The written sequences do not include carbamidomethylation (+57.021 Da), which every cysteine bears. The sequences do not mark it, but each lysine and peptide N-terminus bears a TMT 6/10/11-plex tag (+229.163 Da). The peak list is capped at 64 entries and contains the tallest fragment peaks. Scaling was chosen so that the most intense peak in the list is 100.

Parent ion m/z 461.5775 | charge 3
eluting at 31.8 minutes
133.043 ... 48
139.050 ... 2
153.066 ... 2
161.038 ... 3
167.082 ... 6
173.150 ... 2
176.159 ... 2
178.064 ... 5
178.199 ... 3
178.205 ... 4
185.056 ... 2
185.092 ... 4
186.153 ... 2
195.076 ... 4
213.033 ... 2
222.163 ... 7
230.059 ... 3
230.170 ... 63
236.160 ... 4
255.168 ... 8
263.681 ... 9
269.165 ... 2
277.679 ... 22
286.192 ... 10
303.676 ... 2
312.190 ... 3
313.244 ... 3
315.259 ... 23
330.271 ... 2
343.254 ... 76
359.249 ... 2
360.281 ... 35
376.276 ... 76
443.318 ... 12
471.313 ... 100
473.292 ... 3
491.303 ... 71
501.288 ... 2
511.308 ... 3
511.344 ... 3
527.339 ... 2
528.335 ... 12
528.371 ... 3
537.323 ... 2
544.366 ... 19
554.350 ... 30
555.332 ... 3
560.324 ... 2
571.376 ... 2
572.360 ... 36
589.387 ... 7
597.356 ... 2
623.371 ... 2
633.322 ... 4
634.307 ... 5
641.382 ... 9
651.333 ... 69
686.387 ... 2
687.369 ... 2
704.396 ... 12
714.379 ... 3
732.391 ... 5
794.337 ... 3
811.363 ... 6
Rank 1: LQTCCDK
Confidence: near certain
Elemental formula: C51[13C]8H101N13[15N]2O18S2
Mass error: +0.5 ppm
Matched intensity: 76%
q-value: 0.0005
From protein: Albumin (Alb, P07724)
Residues: 299-305
Residues whose order the peaks leave open: none
Identified fragments:
133.043 ... 48 <immonium C(cam)>
139.050 ... 2 <?>
153.066 ... 2 <?>
161.038 ... 3 <?>
167.082 ... 6 <?>
173.150 ... 2 <?>
176.159 ... 2 <?>
178.064 ... 5 <?>
178.199 ... 3 <?>
178.205 ... 4 <?>
185.056 ... 2 <?>
185.092 ... 4 <?>
186.153 ... 2 <?>
195.076 ... 4 <?>
213.033 ... 2 <?>
222.163 ... 7 <?>
230.059 ... 3 <?>
230.170 ... 63 <tag ion>
236.160 ... 4 <?>
255.168 ... 8 <?>
263.681 ... 9 <?>
269.165 ... 2 <?>
277.679 ... 22 <?>
286.192 ... 10 <?>
303.676 ... 2 <?>
312.190 ... 3 <?>
313.244 ... 3 <?>
315.259 ... 23 <a1>
330.271 ... 2 <?>
343.254 ... 76 <b1>
359.249 ... 2 <y1-NH3>
360.281 ... 35 <?>
376.276 ... 76 <y1>
443.318 ... 12 <a2>
471.313 ... 100 <b2>
473.292 ... 3 <y2-H2O>
491.303 ... 71 <y2>
501.288 ... 2 <?>
511.308 ... 3 <?>
511.344 ... 3 <?>
527.339 ... 2 <?>
528.335 ... 12 <?>
528.371 ... 3 <?>
537.323 ... 2 <?>
544.366 ... 19 <a3>
554.350 ... 30 <b3-H2O>
555.332 ... 3 <b3-NH3>
560.324 ... 2 <?>
571.376 ... 2 <?>
572.360 ... 36 <b3>
589.387 ... 7 <?>
597.356 ... 2 <?>
623.371 ... 2 <?>
633.322 ... 4 <y3-H2O>
634.307 ... 5 <y3-NH3>
641.382 ... 9 <?>
651.333 ... 69 <y3>
686.387 ... 2 <?>
687.369 ... 2 <?>
704.396 ... 12 <a4>
714.379 ... 3 <b4-H2O>
732.391 ... 5 <b4>
794.337 ... 3 <y4-NH3>
811.363 ... 6 <y4>

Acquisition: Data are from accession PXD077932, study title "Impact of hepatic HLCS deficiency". Sampled organism(s): Mus musculus. Sample conditions: run type: fraction series; material: liver; genotype: Hlcs floxed; time: 24 h fasted; tmt mix: eGFP-injected control and iCre-injected Hlcs liver knockout; fraction: 4. The proteins were cleaved with trypsin. Measured on Orbitrap Fusion Lumos (HCD).